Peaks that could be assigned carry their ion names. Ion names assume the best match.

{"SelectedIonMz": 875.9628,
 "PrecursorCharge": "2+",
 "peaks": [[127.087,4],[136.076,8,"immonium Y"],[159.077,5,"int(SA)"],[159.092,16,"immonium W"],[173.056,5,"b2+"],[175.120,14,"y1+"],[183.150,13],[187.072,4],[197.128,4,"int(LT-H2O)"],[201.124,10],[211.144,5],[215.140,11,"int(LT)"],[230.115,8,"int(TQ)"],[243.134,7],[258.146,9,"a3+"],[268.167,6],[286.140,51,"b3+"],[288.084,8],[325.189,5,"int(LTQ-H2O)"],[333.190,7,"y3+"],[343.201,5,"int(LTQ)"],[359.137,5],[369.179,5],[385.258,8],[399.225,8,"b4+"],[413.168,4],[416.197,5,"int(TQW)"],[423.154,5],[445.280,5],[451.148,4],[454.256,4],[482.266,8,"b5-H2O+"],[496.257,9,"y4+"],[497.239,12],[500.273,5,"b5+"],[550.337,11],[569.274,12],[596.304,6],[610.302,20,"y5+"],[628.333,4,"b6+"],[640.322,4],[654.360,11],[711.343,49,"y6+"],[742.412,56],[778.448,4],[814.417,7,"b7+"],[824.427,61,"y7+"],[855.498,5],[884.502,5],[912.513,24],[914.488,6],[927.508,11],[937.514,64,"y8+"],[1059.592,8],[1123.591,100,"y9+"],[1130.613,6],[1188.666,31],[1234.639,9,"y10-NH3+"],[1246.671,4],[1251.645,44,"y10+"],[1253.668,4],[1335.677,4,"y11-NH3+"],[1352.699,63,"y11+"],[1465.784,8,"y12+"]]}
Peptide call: DGILTQWLLTNYSAR
Probability correct: 99%
Mods: none
Elemental formula: C79H123N21O24
Theoretical neutral mass: 1749.9050 Da
Precursor error: +3.5 ppm
Explained intensity: 66%
Bond coverage: 12 of 14

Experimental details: The sample was taken from Enterobacter cloacae. Recorded for this sample: strain: ATCC 23355; material: cell lysate; extract: streptavidin enrichment of click-labelled proteins. Enzyme: trypsin. Instrument: Q Exactive Plus. The software merged each recognised isotope cluster into one peak at charge 1.